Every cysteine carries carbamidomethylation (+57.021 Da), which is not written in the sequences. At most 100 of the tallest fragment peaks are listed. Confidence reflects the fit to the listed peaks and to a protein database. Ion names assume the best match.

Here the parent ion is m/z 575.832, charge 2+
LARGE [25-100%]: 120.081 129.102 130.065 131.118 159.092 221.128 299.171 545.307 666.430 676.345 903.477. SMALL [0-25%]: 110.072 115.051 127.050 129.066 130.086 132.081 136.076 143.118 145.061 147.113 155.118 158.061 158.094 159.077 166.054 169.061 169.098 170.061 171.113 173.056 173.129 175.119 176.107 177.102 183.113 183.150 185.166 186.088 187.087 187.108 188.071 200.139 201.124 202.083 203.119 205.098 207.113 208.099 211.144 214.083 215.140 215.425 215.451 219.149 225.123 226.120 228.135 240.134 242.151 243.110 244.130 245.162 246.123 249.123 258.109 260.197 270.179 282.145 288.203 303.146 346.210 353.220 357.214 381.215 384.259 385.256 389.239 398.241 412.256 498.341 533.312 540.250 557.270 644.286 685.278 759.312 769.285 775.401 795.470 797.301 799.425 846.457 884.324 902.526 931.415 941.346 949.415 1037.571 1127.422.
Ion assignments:
| m/z | ion |
|---|---|
| 175.119 | y1 +R |
| 288.203 | y2 +L |
| 385.256 | y3 +P |
| 498.341 | y4 +L |
| 666.430 | y6 +PA |
| 795.470 | y7 +E |
| 398.241 | y7 2+ |
| 1037.571 | y10 +GGQ |
| 171.113 | b2 +IG |
| 228.135 | b3 +G |
| 158.094 | y1-NH3 |
| 389.239 | y7-H2O 2+ |
| 143.118 | a2 |
| 200.139 | a3 |
Top hit: IGGQEPALPLR, probability 90%
Chemical formula: C51H87N15O15
Calculated mass: 1149.6506 Da
Cleavages seen: 9 of 10
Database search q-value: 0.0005
Protein: 2-oxoglutarate dehydrogenase complex component E1 (Ogdh, Q60597)
Residues: 194-204
Species: Mus musculus
Measured neutral mass: 1149.649 Da
Specificity: one end was not made by the enzyme
Order taken from the database: P6-A7

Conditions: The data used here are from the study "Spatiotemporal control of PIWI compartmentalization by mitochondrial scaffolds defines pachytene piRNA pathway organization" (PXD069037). The sample was taken from Mus musculus. Sample details: material: testis; genotype: wild type; time: adult; extract: immunoprecipitate. Enzyme: trypsin. MS/MS acquired on Q Exactive. The peak lists were processed by MaxQuant, which moves fragments of known charge to their 1+ m/z.